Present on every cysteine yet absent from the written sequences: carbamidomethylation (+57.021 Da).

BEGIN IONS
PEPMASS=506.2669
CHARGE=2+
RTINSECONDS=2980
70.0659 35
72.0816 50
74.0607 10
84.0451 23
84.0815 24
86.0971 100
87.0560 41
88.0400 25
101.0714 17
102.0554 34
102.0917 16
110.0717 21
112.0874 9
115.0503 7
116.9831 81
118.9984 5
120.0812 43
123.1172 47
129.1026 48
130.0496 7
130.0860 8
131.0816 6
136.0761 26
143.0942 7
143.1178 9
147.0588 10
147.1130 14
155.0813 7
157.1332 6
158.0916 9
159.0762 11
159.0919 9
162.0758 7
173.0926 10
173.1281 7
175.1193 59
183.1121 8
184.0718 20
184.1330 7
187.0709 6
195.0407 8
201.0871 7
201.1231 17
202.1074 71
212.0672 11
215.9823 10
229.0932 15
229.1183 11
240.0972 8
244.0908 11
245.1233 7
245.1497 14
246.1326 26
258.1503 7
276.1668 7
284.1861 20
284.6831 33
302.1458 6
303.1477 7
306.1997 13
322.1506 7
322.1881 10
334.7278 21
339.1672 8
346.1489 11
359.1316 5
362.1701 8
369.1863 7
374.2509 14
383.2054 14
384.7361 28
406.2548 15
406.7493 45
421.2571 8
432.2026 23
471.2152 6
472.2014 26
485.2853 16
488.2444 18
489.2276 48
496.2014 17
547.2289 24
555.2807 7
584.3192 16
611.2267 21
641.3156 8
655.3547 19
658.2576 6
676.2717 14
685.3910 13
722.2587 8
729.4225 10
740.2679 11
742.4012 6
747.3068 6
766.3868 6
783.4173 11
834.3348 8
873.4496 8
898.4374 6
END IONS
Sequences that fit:
  LDQAYVFR (prob. 99%)
Modifications: none | Chemical formula: C47H70N12O13 | Theoretical neutral mass: 1010.5185 Da | Precursor mass error: +0.7 ppm | Cleavages seen: 7 of 7 | Protein: Uncharacterized protein (Esi_0020_0129, D8LHY2) | Taxon: Ectocarpus siliculosus | Order not fixed by the main ion series: none
Ions assigned:
175.1193	y1
322.1881	y2
421.2571	y3
584.3192	y4
655.3547	y5
783.4173	y6
898.4374	y7
229.1183	b2
158.0916	y1-NH3
766.3868	y6-NH3
339.1672	b3-H2O
201.1231	a2
72.0816	V immonium
84.0451	Q-NH3 immonium
86.0971	L/I immonium
88.0400	D immonium
101.0714	Q immonium
112.0874	R-NH3 immonium
120.0812	F immonium
136.0761	Y immonium

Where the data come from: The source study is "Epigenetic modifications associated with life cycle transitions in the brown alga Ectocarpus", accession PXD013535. The sample under study is from Ectocarpus siliculosus. Experimental condition: strain: Ec32; material: histones from isolated nuclei; extract: acid-extracted histones, SDS-PAGE gel band, protease digest. The proteins had been digested by trypsin. The mass spectrometer used was Q Exactive HF-X, with HCD as the fragmentation method.